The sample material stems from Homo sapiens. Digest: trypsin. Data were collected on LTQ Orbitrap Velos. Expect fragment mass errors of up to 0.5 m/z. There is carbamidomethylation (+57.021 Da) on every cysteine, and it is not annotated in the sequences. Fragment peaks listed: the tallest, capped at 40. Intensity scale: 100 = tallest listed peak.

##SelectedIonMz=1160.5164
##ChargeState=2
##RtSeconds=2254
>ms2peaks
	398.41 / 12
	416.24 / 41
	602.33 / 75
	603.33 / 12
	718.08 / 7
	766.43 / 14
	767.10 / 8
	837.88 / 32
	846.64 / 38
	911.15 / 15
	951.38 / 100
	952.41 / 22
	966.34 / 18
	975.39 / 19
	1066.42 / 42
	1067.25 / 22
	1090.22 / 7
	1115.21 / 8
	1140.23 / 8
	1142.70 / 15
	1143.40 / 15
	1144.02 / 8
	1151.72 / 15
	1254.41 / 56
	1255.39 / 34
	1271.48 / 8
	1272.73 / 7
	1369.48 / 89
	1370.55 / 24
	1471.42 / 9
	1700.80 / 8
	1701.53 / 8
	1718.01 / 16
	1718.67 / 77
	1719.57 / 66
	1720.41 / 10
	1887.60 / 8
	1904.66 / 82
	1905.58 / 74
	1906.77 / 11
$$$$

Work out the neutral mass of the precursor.
(m/z − 1.00728) × 2 = 2319.018 Da.

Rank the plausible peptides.
IQEEECPPRDDFSDADQLR
Match confidence: secure
Other contenders: none found

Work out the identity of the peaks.
416.24 is y3 | 602.33 is y5 | 951.38 is y8 | 1066.42 is y9 | 718.08 is y12++ | 766.43 is y13++ | 846.64 is y14++ | 911.15 is y15++ | 975.39 is y16++ | 1254.41 is b10 | 1369.48 is b11 | 1718.67 is b14 | 1904.66 is b16 | 966.34 is b8-NH3 | 1701.53 is b14-NH3 | 1887.60 is b16-NH3 | 1151.72 is precursor-H2O++ | 603.33 is y5 isotope | 952.41 is y8 isotope | 1067.25 is y9 isotope | 1255.39 is b10 isotope | 1370.55 is b11 isotope | 1719.57 is b14 isotope | 1905.58 is b16 isotope

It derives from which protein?
NEDD4 family-interacting protein 2 (NDFIP2, Q9NV92), residues 208 to 226.